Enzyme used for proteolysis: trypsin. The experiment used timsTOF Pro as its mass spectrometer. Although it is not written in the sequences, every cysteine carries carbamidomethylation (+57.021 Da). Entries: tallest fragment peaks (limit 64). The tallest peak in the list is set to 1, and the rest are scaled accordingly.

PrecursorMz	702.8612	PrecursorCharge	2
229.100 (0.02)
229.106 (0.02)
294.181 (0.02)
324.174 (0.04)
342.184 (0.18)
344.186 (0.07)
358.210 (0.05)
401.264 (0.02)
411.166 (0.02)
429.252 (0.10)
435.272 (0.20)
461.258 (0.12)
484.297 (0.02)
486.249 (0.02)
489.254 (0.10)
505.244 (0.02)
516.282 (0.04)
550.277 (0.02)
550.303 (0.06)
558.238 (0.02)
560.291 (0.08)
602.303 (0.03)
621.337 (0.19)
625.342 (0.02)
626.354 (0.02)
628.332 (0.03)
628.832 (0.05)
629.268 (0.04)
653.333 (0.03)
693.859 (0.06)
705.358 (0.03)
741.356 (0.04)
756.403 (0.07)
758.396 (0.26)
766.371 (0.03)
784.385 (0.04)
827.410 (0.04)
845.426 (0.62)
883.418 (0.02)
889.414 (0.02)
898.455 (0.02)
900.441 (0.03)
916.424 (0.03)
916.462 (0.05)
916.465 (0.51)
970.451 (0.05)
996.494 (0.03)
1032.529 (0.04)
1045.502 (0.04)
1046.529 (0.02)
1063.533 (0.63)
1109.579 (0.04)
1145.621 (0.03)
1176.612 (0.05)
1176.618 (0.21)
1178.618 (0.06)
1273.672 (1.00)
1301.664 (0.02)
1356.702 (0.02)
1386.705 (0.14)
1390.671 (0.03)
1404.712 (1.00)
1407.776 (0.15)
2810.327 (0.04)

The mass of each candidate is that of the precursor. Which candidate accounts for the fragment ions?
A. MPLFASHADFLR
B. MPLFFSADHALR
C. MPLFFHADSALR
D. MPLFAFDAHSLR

MPLFASHADFLR (A).

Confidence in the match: almost certain, 99%
Annotation:
  435.272 y3+
  550.303 y4+
  621.337 y5+
  758.396 y6+
  845.426 y7+
  916.465 y8+
  1063.533 y9+
  1176.618 y10+
  1273.672 y11+
  229.100 b2+
  342.184 b3+
  489.254 b4+
  560.291 b5+
  784.385 b7+
  970.451 b9+
  827.410 y7-H2O+
  898.455 y8-H2O+
  628.332 y11-H2O++
  628.832 y11-NH3++
  324.174 b3-H2O+
  766.371 b7-H2O+
  461.258 a4+
  693.859 precursor-H2O++
  1404.712 precursor+
  358.210 int. PLF
  411.166 int. SHAD
  429.252 int. PLFA
  516.282 int. PLFAS